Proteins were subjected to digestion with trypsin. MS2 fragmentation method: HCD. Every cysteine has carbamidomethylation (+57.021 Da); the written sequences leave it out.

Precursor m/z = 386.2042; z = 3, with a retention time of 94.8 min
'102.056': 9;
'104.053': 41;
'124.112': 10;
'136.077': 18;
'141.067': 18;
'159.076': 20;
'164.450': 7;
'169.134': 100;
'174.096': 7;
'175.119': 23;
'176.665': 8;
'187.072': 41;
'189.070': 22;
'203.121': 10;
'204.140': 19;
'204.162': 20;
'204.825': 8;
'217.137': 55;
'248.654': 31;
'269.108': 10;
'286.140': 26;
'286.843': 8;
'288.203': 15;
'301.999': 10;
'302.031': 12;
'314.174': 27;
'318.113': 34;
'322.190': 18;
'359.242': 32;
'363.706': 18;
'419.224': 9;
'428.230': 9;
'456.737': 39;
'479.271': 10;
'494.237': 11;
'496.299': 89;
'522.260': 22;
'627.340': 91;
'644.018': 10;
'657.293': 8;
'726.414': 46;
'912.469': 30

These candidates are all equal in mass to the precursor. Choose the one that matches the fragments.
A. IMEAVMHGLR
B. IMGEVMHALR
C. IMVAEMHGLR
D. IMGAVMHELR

B, which is IMGEVMHALR.

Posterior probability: 99%
Peak annotations: 175.12 (y(1)+ +R) | 288.20 (y(2)+ +L) | 359.24 (y(3)+ +A) | 496.30 (y(4)+ +H) | 248.65 (y(4)++) | 627.34 (y(5)+ +M) | 314.17 (y(5)++) | 726.41 (y(6)+ +V) | 363.71 (y(6)++) | 428.23 (y(7)++ +E) | 912.47 (y(8)+ +G) | 456.74 (y(8)++) | 522.26 (y(9)++ +M) | 479.27 (y(4)-NH3+) | 419.22 (y(7)-H2O++) | 217.14 (a(2)+) | 159.08 (internal-GE-CO) | 187.07 (internal-GE) | 189.07 (internal-MG) | 269.11 (internal-MH) | 286.14 (internal-GEV) | 318.11 (internal-MGE) | 322.19 (internal-HAL) | 102.06 (E immonium) | 104.05 (M immonium)